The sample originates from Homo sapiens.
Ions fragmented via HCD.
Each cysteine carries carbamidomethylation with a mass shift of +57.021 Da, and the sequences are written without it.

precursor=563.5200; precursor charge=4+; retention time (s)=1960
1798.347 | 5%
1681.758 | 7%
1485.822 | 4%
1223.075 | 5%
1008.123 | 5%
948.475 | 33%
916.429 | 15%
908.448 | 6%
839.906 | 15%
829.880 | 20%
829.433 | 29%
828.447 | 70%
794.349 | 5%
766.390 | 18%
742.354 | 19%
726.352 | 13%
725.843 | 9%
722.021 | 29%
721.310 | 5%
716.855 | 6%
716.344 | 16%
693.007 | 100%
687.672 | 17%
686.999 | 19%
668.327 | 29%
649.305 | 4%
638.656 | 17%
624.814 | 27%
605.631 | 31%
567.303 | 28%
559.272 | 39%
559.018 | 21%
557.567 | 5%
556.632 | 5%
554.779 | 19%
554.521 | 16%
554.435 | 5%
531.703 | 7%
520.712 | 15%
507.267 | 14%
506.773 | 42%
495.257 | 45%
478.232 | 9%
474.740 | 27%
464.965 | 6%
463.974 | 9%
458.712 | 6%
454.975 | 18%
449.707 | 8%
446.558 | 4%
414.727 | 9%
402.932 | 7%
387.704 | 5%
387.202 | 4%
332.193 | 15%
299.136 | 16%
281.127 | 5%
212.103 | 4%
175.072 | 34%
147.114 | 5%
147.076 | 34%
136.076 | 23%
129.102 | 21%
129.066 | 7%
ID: SSYVHGGLDSN[Deamidated]GKPADAVYGQK [0.99]
Modified residues: deamidation on N11 | Elemental formula: C97H147N27O35 | Calculated monoisotopic mass: 2250.0553 Da | Source protein: Ras GTPase-activating protein-binding protein 1 (G3BP1, Q13283) | Residues: 38-59 | Protein's organism: Homo sapiens | Precursor neutral mass: 2250.051 Da | Order not fixed by the main ion series: H5-L8, G12-K13, P14-V18, G20-Q21
Identified fragments: 147.114 y1 | 332.193 y3 | 495.257 y4 | 948.475 y9 | 474.740 y9 2+ | 567.303 y11 2+ | 624.814 y12 2+ | 668.327 y13 2+ | 725.843 y14 2+ | 605.631 y18 3+ | 638.656 y19 3+ | 693.007 y20 3+ | 722.021 y21 3+ | 175.072 b2 | 916.429 b9 | 458.712 b9 2+ | 129.102 y1-H2O | 478.232 y4-NH3 | 449.707 b9-H2O 2+ | 147.076 a2 | 559.018 prec-H2O 4+ | 559.272 prec-NH3 4+ | 136.076 imm Y